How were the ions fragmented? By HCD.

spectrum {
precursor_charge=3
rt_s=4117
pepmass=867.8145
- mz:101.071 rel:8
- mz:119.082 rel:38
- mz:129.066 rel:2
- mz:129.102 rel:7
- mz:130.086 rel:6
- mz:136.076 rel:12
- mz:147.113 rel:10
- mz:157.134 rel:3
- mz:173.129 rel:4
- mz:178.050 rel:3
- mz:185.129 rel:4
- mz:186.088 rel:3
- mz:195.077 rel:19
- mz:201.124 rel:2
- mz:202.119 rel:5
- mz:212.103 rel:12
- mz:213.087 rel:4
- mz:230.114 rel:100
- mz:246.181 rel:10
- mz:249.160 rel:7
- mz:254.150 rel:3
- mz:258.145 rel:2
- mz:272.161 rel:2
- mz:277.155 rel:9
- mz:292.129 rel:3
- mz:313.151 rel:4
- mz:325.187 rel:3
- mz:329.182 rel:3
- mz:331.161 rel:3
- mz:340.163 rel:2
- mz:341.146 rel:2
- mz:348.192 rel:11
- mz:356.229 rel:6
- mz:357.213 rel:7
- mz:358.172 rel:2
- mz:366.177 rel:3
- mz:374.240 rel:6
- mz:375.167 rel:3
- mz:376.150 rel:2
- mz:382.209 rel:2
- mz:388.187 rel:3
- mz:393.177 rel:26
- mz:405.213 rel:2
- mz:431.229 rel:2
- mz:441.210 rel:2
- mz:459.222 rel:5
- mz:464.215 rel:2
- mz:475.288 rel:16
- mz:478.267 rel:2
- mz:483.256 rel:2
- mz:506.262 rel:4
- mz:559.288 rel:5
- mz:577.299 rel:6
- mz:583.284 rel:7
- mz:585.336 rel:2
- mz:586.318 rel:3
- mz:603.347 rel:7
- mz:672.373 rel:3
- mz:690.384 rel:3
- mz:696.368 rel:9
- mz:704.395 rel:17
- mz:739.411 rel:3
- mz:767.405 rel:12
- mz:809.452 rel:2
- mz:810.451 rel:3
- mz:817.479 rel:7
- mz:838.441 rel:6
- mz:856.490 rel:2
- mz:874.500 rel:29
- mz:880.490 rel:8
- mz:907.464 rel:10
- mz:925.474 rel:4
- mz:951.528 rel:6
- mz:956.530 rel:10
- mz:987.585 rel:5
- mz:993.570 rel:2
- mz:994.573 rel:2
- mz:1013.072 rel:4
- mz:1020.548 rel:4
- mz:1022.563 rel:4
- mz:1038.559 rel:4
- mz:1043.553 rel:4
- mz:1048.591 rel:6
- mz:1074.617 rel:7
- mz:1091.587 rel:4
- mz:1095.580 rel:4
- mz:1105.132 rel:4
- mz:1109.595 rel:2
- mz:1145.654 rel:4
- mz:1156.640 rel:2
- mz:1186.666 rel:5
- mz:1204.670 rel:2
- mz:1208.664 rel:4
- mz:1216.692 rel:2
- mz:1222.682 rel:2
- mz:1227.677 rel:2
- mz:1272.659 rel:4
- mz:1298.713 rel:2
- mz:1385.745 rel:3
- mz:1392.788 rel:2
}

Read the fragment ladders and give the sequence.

A precursor at m/z 867.8145 with charge 3+ means a neutral mass of 2600.422 Da.

y series | from C-terminus | start H2O + H+ (19.018):
y1 147.113: +128.095 = K
y2 246.181: +99.068 = V
y3 374.240: +128.059 = Q
y4 475.288: +101.048 = T
y5 603.347: +128.059 = Q
y6 704.395: +101.048 = T
y7 817.479: +113.084 = L/I
y8 874.500: +57.021 = G
y9 987.585: +113.085 = L/I
y10 1074.617: +87.032 = S
y11 1145.654: +71.037 = A
y12 1216.692: +71.038 = A
Last y ion to whole peptide (MH+): 1384.74 = a stretch of undetermined residues

The b-ion series, read from the N-terminus, with a start of 1.007 (one proton):
b2 230.114: +229.107 = a gap consistent with Q + T
b3 393.177: +163.063 = Y
b4 506.262: +113.085 = L/I
b5 577.299: +71.037 = A
b6 690.384: +113.085 = L/I
b? 1272.659: +582.275 = a stretch of undetermined residues
b? 1385.745: +113.086 = L/I

From these steps alone: <gap 229.107>YLAL<gap 582.275>LAASLGLTQTQVK. L = Leu or Ile.

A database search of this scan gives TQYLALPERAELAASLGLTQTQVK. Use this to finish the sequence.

TQ weighs 229.106, for the gap of 229.107.
PERAE weighs 582.276, for the gap of 582.275.
Its calculated mass is 2600.417 Da, and the precursor gives 2600.422.

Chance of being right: 99%
Explained peaks:
101.071 → imm Q
129.102 → y1-H2O
130.086 → y1-NH3
136.076 → imm Y
147.113 → y1
157.134 → int(LA-CO)
173.129 → int(SL-CO)
185.129 → int(LA)
201.124 → int(SL)
202.119 → a2
212.103 → b2-H2O
213.087 → b2-NH3
230.114 → b2
246.181 → y2
249.160 → int(YL-CO)
254.150 → int(ASL-H2O)
258.145 → int(SLG)
272.161 → int(ASL)
277.155 → int(YL)
292.129 → int(QY)
313.151 → int(TQT-H2O)
329.182 → int(TQV)
331.161 → int(TQT)
340.163 → int(QTQ-H2O)
348.192 → int(YLA)
356.229 → y3-H2O
357.213 → y3-NH3
358.172 → int(QTQ)
374.240 → y3
375.167 → b3-H2O
376.150 → b3-NH3
393.177 → b3
405.213 → int(QYL)
459.222 → int(TQTQ)
475.288 → y4
478.267 → a4
506.262 → b4
559.288 → b5-H2O
577.299 → b5
583.284 → int(PERAE)
585.336 → y5-H2O
586.318 → y5-NH3
603.347 → y5
672.373 → b6-H2O
690.384 → b6
696.368 → int(PERAEL)
704.395 → y6
817.479 → y7
856.490 → y8-H2O
874.500 → y8
956.530 → y18++
987.585 → y9
1013.072 → y19++
1048.591 → y20++
1074.617 → y10
1105.132 → y21++
1145.654 → y11
1186.666 → y22++
1216.692 → y12
1272.659 → b11
1385.745 → b12